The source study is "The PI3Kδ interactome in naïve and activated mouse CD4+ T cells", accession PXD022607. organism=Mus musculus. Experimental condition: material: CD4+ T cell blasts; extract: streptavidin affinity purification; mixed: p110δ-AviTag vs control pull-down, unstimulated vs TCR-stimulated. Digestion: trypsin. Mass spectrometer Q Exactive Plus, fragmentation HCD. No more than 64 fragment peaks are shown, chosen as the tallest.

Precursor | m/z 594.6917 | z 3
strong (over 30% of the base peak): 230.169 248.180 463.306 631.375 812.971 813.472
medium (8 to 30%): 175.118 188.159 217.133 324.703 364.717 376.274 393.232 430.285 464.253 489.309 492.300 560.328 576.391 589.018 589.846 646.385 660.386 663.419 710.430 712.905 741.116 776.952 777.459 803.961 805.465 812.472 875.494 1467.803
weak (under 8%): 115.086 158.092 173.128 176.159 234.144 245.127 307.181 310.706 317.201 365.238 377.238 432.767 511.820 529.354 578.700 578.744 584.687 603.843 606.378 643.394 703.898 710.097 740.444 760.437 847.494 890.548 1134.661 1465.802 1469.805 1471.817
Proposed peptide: (+229.16)-YVRPFLNSISK(+229.16) - near certain, 99%
Formula: C78[13C]8H138N18[15N]2O20 | Share of listed intensity explained: 47% | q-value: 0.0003 | Organism: Mus musculus | Stretches of unproven order: P4-F5
Fragment assignments:
ion	m/z
y1	376.274
y2	463.306
y3	576.391
y4	663.419
y5	777.459
y6	890.548
y8	1134.661
b1	393.232
b2	492.300
b3^2+	324.703
b7^2+	560.328
b8^2+	603.843
b9^2+	660.386
b10^2+	703.898
y5-17	760.437
b3-17	631.375
b4-17^2+	364.717
b5-17	875.494
a1	365.238
precursor-17^3+	589.018
cleaved tag	230.169